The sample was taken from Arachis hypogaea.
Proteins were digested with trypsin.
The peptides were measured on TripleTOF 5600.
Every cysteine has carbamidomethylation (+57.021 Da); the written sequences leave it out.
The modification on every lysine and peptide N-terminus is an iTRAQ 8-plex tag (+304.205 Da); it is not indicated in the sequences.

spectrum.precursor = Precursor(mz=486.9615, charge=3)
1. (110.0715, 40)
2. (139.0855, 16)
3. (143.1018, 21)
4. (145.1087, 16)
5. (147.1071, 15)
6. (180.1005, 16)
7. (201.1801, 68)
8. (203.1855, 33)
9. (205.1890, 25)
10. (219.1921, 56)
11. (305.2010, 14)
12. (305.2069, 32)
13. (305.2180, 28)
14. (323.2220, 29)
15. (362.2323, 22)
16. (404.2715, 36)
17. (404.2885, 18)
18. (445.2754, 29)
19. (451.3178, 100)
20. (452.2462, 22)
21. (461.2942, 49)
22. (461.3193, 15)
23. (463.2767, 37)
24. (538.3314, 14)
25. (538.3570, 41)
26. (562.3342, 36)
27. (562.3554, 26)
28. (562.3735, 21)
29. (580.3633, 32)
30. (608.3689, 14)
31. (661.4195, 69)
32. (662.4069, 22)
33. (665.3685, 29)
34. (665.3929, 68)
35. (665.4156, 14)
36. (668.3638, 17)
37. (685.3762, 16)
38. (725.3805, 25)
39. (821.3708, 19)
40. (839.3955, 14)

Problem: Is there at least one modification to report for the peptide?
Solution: Yes, specifically oxidation on M6.

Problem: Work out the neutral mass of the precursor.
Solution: That works out to 1457.863 Da: (m/z − 1.00728) × 3.

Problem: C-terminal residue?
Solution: Lysine, symbol K.

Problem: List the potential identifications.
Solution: GTVVLM[Oxidation]SK (confidence 99%)

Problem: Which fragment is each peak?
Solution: 451.3178 = y1 | 538.3570 = y2 | 685.3762 = y3 | 362.2323 = b1 | 463.2767 = b2 | 562.3554 = b3 | 661.4195 = b4 | 668.3638 = y3-NH3 | 445.2754 = b2-H2O

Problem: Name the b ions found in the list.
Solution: b1, b2, b3 and b4.

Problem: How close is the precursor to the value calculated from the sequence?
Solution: Theoretical m/z = 486.9652, thus error = -7.6 ppm.

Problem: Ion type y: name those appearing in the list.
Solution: y1, y2 and y3.